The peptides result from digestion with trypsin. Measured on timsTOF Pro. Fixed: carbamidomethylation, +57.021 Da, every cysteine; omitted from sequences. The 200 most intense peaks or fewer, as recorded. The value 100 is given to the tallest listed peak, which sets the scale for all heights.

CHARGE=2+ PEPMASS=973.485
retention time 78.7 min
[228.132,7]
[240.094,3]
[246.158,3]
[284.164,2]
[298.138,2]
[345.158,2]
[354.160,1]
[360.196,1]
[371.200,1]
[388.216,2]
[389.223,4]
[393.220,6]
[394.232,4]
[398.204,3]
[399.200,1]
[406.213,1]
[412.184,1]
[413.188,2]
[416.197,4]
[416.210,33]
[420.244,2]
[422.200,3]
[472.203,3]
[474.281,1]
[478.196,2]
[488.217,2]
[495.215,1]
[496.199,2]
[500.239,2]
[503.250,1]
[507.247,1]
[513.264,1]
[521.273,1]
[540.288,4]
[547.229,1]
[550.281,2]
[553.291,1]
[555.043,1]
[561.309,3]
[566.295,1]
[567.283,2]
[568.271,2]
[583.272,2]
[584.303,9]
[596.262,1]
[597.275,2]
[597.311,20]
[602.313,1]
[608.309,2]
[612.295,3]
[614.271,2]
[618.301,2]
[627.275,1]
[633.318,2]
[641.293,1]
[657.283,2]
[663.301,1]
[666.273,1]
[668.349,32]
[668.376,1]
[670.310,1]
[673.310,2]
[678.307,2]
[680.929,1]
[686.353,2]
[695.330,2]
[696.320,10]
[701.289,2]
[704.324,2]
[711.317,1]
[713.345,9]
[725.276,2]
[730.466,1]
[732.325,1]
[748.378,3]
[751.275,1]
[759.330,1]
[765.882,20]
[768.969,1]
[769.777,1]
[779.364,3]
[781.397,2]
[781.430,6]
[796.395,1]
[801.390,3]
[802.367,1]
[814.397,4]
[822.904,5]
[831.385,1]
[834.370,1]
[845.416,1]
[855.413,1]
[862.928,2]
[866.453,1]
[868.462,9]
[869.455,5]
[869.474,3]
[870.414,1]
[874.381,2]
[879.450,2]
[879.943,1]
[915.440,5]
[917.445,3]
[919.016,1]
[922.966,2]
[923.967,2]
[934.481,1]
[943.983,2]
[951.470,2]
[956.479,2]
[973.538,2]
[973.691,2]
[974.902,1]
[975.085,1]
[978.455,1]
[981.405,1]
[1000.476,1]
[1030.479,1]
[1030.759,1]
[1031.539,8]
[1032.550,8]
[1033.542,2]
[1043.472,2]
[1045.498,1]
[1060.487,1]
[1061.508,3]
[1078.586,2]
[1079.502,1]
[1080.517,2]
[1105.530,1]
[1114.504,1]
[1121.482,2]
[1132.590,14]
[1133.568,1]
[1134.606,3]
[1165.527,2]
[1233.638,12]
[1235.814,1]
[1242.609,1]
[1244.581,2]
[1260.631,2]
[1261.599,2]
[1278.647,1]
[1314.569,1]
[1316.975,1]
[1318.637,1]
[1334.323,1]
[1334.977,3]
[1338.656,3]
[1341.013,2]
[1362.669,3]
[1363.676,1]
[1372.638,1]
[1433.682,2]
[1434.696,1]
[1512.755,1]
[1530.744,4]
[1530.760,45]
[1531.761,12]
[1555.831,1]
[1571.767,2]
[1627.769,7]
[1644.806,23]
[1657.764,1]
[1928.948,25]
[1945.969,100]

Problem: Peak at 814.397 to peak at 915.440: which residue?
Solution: It works out to 101.043, which fits threonine (T) (residue mass 101.048).

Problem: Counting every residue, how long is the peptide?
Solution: Its length is 18 residues.

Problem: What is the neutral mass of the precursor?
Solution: By the relation M = (m/z − 1.00728) × 2, M is 1944.955 Da.

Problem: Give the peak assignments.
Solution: 1945.97 p | 1530.76 y14 | 416.21 b4 | 668.35 y6 | 1644.81 y15 | 597.31 y5 | 765.88 y14^2 | 1132.59 y10 | 1531.76 y14 M+1 | 1233.64 y11 | 696.32 b7-17 | 584.30 b6 | 713.35 b7 | 868.46 y8 | 1031.54 y9 | 1032.55 y9 M+1 | 1627.77 y15-17 | 228.13 internal LN | 781.43 y7 | 393.22 y3 | 822.90 y15^2 | 915.44 b9 | 814.40 b8 | 540.29 y4 | 398.20 b4-18 | 1362.67 y12 | 246.16 y2 | 567.28 b6-17 | 879.45 y16^2 | 388.22 a4 | 608.31 y11-18^2 | 284.16 b3-18 | 298.14 internal PAE | 695.33 b7-18 | 1260.63 b12-18 | 1261.60 b12-17 | 922.97 y17^2 | 1165.53 b11 | 1433.68 y13 | 1512.76 y14-18 | 513.26 b5 | 796.40 b8-18 | 412.18 internal NPAE | 1060.49 b10-18 | 1434.70 y13 M+1 | 663.30 internal PAETTY | 566.30 b6-18 | 1363.68 y12 M+1

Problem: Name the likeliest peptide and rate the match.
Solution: TSLNPAETTYSIAGFFAR
Match probability: 99%